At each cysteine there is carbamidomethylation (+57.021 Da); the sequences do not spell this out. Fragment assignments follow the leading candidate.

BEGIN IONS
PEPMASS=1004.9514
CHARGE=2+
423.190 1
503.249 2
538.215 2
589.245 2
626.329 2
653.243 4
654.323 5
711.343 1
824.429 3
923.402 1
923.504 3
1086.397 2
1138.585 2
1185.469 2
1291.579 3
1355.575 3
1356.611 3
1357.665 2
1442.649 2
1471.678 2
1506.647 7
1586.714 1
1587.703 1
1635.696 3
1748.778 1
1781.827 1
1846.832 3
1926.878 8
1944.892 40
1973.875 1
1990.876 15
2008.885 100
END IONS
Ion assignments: 2008.885 [precursor+], 1506.647 [y12+], 653.243 [y5+], 923.504 [b8+], 1635.696 [y13+], 1086.397 [y8+], 1138.585 [b10+], 1471.678 [b12+], 1442.649 [y12-CH4SO+], 538.215 [y4+], 503.249 [b4+], 589.245 [y5-CH4SO+], 1781.827 [y15-CH4SO+], 423.190 [y3+], 1748.778 [y14+], 1586.714 [b13+]
Shortlist:
- YPIEHGIITNW[+31.9898]DDM[+15.9949]EK [0.40]

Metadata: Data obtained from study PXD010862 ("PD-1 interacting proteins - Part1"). Organism of origin: Mus musculus. Sample details: material: CD4+ effector T cells; extract: Strep-Tactin affinity purification of PD-1 complexes. Protein digestion was performed with trypsin. Spectra from Orbitrap Fusion Lumos. The peak lists were processed by MaxQuant, which moves fragments of known charge to their 1+ m/z.